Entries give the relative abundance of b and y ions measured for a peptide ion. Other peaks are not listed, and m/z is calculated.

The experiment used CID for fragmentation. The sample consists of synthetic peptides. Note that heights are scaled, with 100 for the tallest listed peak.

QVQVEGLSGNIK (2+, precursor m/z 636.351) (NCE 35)
228.134 13 b2+
260.197 6 y2+
316.192 8 y6++
356.193 21 b3+
374.240 8 y3+
409.224 10 y8++
431.261 18 y4+
455.261 54 b4+
458.759 19 y9++
518.293 25 y5+
572.322 53 y11++
584.304 28 b5+
631.377 5 y6+
688.399 26 y7+
754.409 9 b7+
817.441 25 y8+
841.441 48 b8+
898.463 25 b9+
916.510 42 y9+
1012.506 13 b10+
1044.568 29 y10+
1125.590 23 b11+
1143.637 100 y11+

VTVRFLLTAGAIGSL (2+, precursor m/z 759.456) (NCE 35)
219.134 6 y2+
276.155 11 y3+
300.192 8 b3+
389.239 28 y4+
415.268 8 b7++
456.293 16 b4+
460.277 7 y5+
465.792 10 b8++
501.311 16 b9++
517.298 36 y6+
565.340 65 b11++
588.335 33 y7+
603.361 32 b5+
621.882 85 b12++
650.393 40 b13++
689.383 55 y8+
709.922 48 y14++
716.445 100 b6+
802.467 30 y9+
829.529 70 b7+
915.551 11 y10+
930.577 42 b8+
1001.614 56 b9+
1058.636 20 b10+
1062.619 12 y11+
1129.673 92 b11+
1218.720 3 y12+
1242.757 53 b12+
1299.778 6 b13+
1317.789 8 y13+
1386.810 3 b14+